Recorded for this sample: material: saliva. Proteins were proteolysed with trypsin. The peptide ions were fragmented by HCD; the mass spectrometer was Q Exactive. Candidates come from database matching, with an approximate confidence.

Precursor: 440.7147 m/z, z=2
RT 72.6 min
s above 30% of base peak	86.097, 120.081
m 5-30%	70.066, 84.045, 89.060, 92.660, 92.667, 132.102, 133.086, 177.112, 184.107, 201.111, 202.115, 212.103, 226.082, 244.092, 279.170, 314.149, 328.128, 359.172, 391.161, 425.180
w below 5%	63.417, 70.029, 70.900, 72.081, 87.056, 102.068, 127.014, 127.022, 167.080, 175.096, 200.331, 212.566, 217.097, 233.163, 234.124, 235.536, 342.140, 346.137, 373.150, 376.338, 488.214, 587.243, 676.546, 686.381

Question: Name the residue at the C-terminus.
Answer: Leucine or isoleucine [L/I].

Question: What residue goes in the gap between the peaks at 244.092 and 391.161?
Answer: gap=147.069; residue=phenylalanine (F); residue mass=147.068

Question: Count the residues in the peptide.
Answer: A total of 7 residues.

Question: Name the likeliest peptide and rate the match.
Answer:
1. ENFPNFL 0.98

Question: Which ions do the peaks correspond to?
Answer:
immonium F	120.08
immonium L/I	86.10
internal-PN	212.10
y1	132.10
b2	244.09
immonium P	70.07
b2-H2O	226.08
internal-NFP	359.17
immonium E-H2O	84.05
y2	279.17
internal-PN-CO	184.11
b3	391.16
b3-H2O	373.15
b4	488.21
immonium N	87.06

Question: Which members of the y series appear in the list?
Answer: y1 and y2.